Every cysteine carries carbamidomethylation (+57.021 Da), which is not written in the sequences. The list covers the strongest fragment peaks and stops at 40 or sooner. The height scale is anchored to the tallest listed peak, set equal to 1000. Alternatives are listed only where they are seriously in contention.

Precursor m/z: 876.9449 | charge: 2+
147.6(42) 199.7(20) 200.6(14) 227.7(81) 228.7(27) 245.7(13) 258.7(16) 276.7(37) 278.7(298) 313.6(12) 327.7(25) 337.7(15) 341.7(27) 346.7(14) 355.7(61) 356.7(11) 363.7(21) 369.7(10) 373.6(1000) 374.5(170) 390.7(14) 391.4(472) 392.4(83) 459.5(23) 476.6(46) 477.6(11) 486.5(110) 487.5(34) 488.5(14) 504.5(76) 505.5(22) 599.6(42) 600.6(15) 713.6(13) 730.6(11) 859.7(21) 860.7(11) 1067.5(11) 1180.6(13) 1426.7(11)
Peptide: NLVFVIDISGSM[Oxidation]EGQK
Certainty: probable
PTMs: oxidation on M12
Formula: C76H125N19O26S
Theoretical neutral mass: 1751.8764 Da
Error: -0.6 ppm
Precursor neutral mass: 1751.875 Da
Order not fixed by the main ion series: N1-D7, I8-K16
Peak labels: 476.6 = y9++

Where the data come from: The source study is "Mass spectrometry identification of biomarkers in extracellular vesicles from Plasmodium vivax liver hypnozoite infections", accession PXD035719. Sample conditions: material: plasma extracellular vesicles. Proteolysis was carried out with trypsin. Instrument used: Orbitrap Fusion Lumos. Fragmentation used: HCD. Low-resolution MS/MS; allow 0.5 m/z on fragment masses.